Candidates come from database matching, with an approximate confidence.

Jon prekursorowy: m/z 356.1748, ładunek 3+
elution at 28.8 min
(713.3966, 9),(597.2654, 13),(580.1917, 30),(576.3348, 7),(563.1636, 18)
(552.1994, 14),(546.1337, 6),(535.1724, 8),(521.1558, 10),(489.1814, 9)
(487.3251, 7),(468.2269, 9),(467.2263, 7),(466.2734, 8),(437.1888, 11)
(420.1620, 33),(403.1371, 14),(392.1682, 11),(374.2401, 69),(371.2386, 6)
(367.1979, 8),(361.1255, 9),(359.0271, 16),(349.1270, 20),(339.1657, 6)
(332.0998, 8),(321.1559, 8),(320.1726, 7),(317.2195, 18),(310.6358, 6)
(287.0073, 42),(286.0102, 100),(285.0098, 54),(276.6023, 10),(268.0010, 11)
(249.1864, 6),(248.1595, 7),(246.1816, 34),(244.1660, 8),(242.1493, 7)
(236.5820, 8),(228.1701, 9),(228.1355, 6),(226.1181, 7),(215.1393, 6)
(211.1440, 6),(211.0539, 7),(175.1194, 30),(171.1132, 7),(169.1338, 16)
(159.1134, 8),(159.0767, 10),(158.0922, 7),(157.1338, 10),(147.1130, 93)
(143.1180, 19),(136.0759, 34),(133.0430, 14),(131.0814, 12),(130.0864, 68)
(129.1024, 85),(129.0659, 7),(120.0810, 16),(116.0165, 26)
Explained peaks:
147.1130 y1
129.1024 y1-H2O
374.2401 y4
130.0864 y1-NH3
246.1816 y2
420.1620 b4
580.1917 b5
349.1270 b3
563.1636 b5-NH3
317.2195 y3
403.1371 b4-NH3
552.1994 a5
133.0430 imm. C(cam)
392.1682 a4
468.2269 y9-NH3²⁺
228.1701 y2-H2O
332.0998 b3-NH3
159.1134 y3²⁺
244.1660 y5²⁺
242.1493 internal LGA
487.3251 y5
228.1355 internal GAV
First choice: ND(-18.01)HAC(+57.02)LGAVK
Estimated confidence: 85%
Could also be: none
Chemical formula: C44H71N15O14S | Monoisotopic mass: 1065.5026 Da | Precursor mass error: +0.0 ppm | Matched intensity: 49% | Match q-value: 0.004 | Order not fixed by the main ion series: N1-H3

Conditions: organism=Bombyx mori. Conditions of this sample: material: whole animal; time: egg, freshly laid (white); stage: egg. Proteolysis was carried out with trypsin. MS2 spectra: HCD, acquired on Orbitrap Exploris 480.